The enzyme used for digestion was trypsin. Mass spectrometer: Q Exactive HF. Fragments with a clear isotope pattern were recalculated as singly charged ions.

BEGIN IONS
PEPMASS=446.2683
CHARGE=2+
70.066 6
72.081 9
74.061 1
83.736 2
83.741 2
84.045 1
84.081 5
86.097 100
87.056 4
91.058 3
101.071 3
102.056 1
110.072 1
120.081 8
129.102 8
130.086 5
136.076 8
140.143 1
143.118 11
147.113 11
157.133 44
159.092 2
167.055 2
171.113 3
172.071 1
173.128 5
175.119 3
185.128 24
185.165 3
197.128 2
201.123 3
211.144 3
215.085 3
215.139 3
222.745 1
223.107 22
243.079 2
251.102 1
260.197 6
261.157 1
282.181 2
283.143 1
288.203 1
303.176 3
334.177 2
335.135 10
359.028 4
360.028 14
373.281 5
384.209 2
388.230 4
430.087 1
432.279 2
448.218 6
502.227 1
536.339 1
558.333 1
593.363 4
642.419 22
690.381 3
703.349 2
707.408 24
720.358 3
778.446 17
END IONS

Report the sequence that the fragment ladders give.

The precursor's neutral mass is 890.522 Da, given m/z 446.2683 and charge 2+.

Beginning at water plus a proton (19.018), read the y ions from the C-terminus:
y1 147.113: +128.095 = K
y2 260.197: +113.084 = L/I
y3 373.281: +113.084 = L/I
y4 536.339: +163.058 = Y
y5 593.363: +57.024 = G
y6 707.408: +114.045 = N
y7 778.446: +71.038 = A
Last y ion to MH+: 113.08 = L/I

Peptide: LANGYLLK | calculated mass: 890.523 Da. The masses do not tell L from I, so that choice is not read from the ladders.

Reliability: 99%
Explained peaks:
y1: 147.113
y2: 260.197
y3: 373.281
y4: 536.339
y5: 593.363
y6: 707.408
y7: 778.446
b2: 185.128
y1-H2O: 129.102
y1-NH3: 130.086
y6-NH3: 690.381
b5-NH3: 502.227
a2: 157.133
int NG: 172.071
int GYL: 334.177
int NGY: 335.135
int NGYL: 448.218
imm. K-NH3: 84.081
imm. L/I: 86.097
imm. N: 87.056
imm. Y: 136.076